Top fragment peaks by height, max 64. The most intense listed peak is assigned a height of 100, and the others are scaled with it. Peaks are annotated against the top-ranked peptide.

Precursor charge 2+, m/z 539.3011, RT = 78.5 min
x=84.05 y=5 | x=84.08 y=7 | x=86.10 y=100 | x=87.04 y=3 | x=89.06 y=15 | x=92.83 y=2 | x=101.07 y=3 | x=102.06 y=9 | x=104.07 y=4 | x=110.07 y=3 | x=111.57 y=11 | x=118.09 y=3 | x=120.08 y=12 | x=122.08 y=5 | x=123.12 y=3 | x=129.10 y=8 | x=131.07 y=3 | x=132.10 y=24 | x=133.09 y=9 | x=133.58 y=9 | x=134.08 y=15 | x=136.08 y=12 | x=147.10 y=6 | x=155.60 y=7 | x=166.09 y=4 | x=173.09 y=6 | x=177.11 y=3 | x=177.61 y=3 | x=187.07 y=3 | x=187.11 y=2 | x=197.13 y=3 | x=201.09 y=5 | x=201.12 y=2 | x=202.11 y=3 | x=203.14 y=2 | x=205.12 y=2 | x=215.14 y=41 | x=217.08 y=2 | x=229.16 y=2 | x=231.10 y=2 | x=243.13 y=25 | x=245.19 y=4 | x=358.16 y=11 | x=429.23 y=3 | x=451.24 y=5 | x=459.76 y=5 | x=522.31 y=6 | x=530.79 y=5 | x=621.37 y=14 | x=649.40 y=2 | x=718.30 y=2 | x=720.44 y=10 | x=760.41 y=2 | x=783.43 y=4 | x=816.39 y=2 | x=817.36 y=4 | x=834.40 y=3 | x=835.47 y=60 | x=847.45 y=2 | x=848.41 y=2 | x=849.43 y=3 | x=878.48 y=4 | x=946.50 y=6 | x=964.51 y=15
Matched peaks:
132.10  y(1)
522.31  y(4)
621.37  y(5)
720.44  y(6)
835.47  y(7)
964.51  y(8)
243.13  b(2)
358.16  b(3)
783.43  b(7)
946.50  b(8)
215.14  a(2)
530.79  parent-17^2+
84.05  imm. E-18
86.10  imm. L/I
102.06  imm. E
136.08  imm. Y
Peptide call: LEDVVRAYL (almost certain)
PTMs: none; Molecular formula: C49H80N12O15; Theoretical neutral mass: 1076.5866 Da; Precursor mass error: +1.0 ppm; Share of listed intensity explained: 61%; Precursor neutral mass: 1076.588 Da

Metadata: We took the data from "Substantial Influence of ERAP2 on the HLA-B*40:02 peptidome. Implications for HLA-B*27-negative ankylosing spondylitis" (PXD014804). The specimen is from Homo sapiens. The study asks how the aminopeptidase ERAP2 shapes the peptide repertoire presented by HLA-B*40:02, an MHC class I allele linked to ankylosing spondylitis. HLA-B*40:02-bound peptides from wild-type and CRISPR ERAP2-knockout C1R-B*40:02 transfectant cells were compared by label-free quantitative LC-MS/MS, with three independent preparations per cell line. Was there a digestion step? No, the peptides were measured without protease treatment. Instrument: Q Exactive; fragmentation: HCD.